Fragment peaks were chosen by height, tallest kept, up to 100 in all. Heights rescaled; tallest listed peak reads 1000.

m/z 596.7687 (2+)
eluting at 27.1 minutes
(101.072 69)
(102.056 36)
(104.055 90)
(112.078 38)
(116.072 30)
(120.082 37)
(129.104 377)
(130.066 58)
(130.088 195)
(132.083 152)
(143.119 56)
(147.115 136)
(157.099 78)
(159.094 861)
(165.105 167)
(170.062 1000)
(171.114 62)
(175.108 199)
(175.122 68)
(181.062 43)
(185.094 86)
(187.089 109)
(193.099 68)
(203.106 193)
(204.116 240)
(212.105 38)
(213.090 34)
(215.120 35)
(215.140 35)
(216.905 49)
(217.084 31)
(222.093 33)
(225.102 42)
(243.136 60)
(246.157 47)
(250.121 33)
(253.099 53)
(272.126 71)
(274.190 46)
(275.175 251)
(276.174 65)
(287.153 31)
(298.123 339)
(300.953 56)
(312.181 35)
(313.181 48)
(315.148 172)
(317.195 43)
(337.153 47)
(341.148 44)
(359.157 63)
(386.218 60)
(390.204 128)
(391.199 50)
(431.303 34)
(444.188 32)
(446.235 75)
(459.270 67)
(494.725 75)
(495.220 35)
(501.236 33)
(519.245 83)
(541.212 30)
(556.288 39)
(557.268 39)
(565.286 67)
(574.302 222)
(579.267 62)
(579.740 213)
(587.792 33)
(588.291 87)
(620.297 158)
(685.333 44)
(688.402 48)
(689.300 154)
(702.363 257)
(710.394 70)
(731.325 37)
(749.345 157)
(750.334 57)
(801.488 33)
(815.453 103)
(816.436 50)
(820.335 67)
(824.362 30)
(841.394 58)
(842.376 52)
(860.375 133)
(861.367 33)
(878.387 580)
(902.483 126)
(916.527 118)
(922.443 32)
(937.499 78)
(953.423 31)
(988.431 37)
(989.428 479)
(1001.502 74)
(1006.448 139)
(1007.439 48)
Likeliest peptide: WQEETEDGAK (99%)
Molecular formula: C50H73N13O21; Error: +15.5 ppm; Matched intensity: 41%; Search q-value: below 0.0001; Observed mass: 1191.523 Da; Stretches of unproven order: G8-A9
Peak labels: 147.115: y(1), 275.175: y(3), 390.204: y(4), 519.245: y(5), 620.297: y(6), 749.345: y(7), 878.387: y(8), 1006.448: y(9), 315.148: b(2), 129.104: y(1)-H2O, 130.088: y(1)-NH3, 501.236: y(5)-H2O, 731.325: y(7)-H2O, 860.375: y(8)-H2O, 861.367: y(8)-NH3, 988.431: y(9)-H2O, 989.428: y(9)-NH3, 494.725: y(9)-H2O^2, 298.123: b(2)-NH3, 287.153: a(2), 101.072: imm Q, 102.056: imm E, 159.094: imm W

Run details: The sample: material: bacterial cells; medium: meat simulation medium; time: exponential growth phase. The sample was digested using trypsin. Tandem mass spectra were obtained on Q Exactive HF-X by means of HCD fragmentation.